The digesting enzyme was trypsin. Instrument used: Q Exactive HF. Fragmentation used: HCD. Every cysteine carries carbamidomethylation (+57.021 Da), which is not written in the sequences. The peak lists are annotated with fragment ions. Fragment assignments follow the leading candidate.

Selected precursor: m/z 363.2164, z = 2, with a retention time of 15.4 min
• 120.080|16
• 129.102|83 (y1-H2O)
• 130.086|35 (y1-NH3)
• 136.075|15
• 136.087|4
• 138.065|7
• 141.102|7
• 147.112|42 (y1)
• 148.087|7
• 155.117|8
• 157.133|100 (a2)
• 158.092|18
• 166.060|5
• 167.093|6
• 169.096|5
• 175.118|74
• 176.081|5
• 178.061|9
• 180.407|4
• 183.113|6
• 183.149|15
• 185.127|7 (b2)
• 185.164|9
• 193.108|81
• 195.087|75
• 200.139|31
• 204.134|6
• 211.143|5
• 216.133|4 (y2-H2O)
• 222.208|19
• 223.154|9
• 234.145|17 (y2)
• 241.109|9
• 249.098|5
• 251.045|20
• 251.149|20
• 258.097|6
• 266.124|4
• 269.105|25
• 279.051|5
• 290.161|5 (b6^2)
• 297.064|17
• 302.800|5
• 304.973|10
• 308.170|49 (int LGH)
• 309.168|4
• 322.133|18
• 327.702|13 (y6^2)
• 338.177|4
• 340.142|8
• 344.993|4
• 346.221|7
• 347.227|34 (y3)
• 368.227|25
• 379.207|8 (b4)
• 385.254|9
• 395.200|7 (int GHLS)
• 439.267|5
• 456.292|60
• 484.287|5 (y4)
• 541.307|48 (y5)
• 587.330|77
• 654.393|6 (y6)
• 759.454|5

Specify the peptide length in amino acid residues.
Number of residues: 7.

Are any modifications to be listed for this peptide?
No, there is none to report.

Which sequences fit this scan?
ALGHLSK
Reliability: very high, 99%

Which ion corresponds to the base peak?
Ion: a2. m/z: 157.133. Corresponds to the first 2 residues (AL), charge 1+, minus CO.

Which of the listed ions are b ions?
b2, b4 and b6.